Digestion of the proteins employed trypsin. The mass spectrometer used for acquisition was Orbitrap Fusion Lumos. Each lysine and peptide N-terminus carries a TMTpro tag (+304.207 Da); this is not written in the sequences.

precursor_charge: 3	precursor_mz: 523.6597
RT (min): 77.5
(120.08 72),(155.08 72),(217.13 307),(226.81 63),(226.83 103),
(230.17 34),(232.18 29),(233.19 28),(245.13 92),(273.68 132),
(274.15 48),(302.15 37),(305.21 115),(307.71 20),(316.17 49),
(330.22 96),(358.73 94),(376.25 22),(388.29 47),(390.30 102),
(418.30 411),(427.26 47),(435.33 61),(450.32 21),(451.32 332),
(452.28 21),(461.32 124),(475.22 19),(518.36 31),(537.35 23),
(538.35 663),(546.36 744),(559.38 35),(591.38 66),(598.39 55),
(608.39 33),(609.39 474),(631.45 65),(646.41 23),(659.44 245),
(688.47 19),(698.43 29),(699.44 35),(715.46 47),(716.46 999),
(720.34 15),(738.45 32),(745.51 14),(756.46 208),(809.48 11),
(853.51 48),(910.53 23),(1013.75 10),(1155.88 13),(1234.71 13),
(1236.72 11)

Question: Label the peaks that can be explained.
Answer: 451.32 [y1 +K]; 538.35 [y2 +S]; 609.39 [y3 +A]; 756.46 [y4 +F]; 853.51 [y5 +P]; 427.26 [y5++]; 910.53 [y6 +G]; 418.30 [b1 +I]; 546.36 [b2 +Q]; 659.44 [b3 +L]; 716.46 [b4 +G]; 591.38 [y3-H2O]; 738.45 [y4-H2O]; 699.44 [b4-NH3]; 390.30 [a1]; 518.36 [a2]; 631.45 [a3]; 688.47 [a4]; 155.08 [int. GP]; 217.13 [int. PF-CO]; 245.13 [int. PF]; 302.15 [int. GPF]; 316.17 [int. PFA]; 120.08 [F immonium]; 305.21 [tag ion]

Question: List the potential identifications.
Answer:
  IQLGPFASK	99%